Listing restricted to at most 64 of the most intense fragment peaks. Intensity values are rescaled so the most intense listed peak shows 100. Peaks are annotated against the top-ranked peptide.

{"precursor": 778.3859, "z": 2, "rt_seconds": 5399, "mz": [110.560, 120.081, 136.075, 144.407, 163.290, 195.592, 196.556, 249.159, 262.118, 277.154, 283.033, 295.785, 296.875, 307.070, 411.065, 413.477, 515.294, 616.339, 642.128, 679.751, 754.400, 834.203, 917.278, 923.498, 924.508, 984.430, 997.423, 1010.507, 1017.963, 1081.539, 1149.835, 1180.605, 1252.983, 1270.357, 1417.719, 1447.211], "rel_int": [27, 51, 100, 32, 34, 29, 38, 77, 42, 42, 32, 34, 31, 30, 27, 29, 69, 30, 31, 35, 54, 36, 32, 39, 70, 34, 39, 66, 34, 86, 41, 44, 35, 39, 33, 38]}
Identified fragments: 120.081 imm(F) | 136.075 imm(Y) | 262.118 b2+ | 1010.507 y8+ | 1081.539 y9+ | 1180.605 y10+
Possible peptides: {"FNNVANFNSPYLR": 0.90}
Calculated monoisotopic mass: 1554.7579 Da | Observed mass: 1554.757 Da

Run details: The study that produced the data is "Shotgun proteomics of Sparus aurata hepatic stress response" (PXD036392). The sample derives from Sparus aurata. Recorded for this sample: material: liver; trial: overcrowding; time: 54 days. Cleavage enzyme: trypsin. Spectrometer: Q Exactive.